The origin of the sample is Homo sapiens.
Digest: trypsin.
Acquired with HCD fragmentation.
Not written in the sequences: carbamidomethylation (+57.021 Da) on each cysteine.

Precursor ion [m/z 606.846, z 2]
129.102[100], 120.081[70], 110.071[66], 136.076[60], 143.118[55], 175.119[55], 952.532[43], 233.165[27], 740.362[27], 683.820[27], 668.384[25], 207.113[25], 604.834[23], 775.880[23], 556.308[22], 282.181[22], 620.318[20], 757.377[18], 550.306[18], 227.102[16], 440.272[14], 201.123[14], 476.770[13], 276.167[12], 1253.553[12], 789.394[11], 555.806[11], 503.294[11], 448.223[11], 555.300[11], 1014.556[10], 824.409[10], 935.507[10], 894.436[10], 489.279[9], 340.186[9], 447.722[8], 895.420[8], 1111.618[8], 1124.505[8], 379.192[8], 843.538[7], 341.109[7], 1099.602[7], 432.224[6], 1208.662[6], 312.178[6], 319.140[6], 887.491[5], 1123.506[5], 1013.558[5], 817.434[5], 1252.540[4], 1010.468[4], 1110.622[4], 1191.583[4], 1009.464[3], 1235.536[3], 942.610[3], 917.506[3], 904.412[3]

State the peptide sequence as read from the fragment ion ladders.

The neutral mass is 1211.677 Da for the 2+ precursor at m/z 606.846.

y ladder, starting at 19.018 for water plus a proton, read from the C-terminus:
y1 175.119: +156.101 = R
y2 312.178: +137.059 = H
y3 440.272: +128.094 = K
y4 555.300: +115.028 = D
y5 668.384: +113.084 = L/I
y? 952.532: +284.148 = a gap that may be Q + R (this step gives no order)
y? 1099.602: +147.070 = F
Intact peptide (MH+) less the final y ion: 113.08 = L/I

Result: LF<gap 284.148>LDKHR, incomplete where a mass is shown. Read L as L or I.

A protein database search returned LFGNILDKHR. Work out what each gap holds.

284.148: GNI, 284.148 by calculation
The peptide's calculated mass is 1211.677 Da.

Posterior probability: 0.99
Fragment matches:
- 175.12: y1
- 312.18: y2
- 440.27: y3
- 555.30: y4
- 668.38: y5
- 952.53: y8
- 476.77: y8(2+)
- 1099.60: y9
- 550.31: y9(2+)
- 432.22: b4
- 935.51: y8-NH3
- 233.17: a2
- 319.14: FGN internal
- 110.07: imm(H)
- 120.08: imm(F)